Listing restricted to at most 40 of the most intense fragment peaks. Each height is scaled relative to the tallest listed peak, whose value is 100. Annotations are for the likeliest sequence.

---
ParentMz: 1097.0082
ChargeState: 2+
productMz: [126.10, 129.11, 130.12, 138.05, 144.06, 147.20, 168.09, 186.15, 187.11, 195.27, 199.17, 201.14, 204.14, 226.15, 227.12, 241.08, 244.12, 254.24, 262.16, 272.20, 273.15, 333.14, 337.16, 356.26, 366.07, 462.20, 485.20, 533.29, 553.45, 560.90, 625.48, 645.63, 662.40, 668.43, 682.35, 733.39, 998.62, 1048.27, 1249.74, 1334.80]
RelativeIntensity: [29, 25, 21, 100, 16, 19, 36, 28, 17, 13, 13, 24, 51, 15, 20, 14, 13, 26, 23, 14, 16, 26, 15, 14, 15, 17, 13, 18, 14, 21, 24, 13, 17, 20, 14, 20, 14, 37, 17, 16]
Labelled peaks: y1 = 147.20 | y2 = 262.16 | y3 = 333.14 | y4 = 462.20 | y5 = 533.29 | y6 = 662.40 | y7 = 733.39 | y1-H2O = 129.11 | y2-H2O = 244.12 | b2-NH3 = 226.15 | b6-H3PO4 = 668.43 | b11-H3PO4 = 1249.74 | b11-H3PO4++ = 625.48 | prec-H3PO4++ = 1048.27
Peptide: ELS[Phospho]AERPLNEQIAEAEADK, probability 0.99
PTMs: phosphorylation on S3
Formula: C88H146N25O38P
Theoretical neutral mass: 2191.9998 Da
Precursor error: +0.9 ppm
Intensity explained: 33%
Bond coverage: 7 of 18
Protein match: Secretogranin-3 (Scg3, P47867)
Position in protein: 38-56
Protein's organism: Mus musculus
Residues whose order the peaks leave open: E1-I12

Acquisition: Organism: Mus musculus. Recorded on Orbitrap Fusion Lumos. Fragments were measured at unit resolution, so match them within 0.5 m/z.